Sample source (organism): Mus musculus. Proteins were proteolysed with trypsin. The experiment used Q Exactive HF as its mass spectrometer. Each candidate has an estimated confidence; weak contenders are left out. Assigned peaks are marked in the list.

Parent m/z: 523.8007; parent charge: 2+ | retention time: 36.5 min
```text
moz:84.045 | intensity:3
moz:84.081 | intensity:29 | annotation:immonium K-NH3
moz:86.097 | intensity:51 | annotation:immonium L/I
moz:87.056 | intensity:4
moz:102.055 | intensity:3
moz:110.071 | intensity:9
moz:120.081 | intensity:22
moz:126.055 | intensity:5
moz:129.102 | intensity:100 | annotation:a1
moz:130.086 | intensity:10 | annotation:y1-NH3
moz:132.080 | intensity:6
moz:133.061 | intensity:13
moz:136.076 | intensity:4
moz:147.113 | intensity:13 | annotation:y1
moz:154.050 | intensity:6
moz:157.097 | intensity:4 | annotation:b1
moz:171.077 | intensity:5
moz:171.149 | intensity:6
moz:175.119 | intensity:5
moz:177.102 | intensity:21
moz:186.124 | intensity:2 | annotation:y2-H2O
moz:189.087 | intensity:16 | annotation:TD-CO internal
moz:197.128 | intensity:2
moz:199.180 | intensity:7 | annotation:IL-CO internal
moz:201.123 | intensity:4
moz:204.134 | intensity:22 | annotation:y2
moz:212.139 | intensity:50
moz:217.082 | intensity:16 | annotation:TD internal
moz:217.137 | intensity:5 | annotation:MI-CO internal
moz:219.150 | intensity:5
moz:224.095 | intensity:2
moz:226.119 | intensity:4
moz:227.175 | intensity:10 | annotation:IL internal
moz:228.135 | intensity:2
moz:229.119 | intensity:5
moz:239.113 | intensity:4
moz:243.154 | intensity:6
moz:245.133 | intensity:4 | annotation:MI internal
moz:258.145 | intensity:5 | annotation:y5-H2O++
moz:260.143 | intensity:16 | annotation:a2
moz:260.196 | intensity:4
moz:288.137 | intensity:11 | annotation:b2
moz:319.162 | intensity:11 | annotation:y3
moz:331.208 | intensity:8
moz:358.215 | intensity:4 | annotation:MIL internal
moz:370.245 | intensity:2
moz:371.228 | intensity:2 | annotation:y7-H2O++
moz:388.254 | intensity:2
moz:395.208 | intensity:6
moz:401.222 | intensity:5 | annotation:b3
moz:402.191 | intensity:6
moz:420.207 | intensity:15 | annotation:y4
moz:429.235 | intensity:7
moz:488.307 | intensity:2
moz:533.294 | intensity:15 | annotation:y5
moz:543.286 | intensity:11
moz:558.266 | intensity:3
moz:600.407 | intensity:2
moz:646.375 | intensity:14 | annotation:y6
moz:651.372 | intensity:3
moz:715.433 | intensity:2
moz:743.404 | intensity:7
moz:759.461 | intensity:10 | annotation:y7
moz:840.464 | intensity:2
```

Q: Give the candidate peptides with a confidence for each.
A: [Carbamidomethyl]-VMILITDGK
Est. probability: 0.90

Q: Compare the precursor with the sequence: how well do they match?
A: By calculation the m/z is 523.7994, which means an error of +2.6 ppm.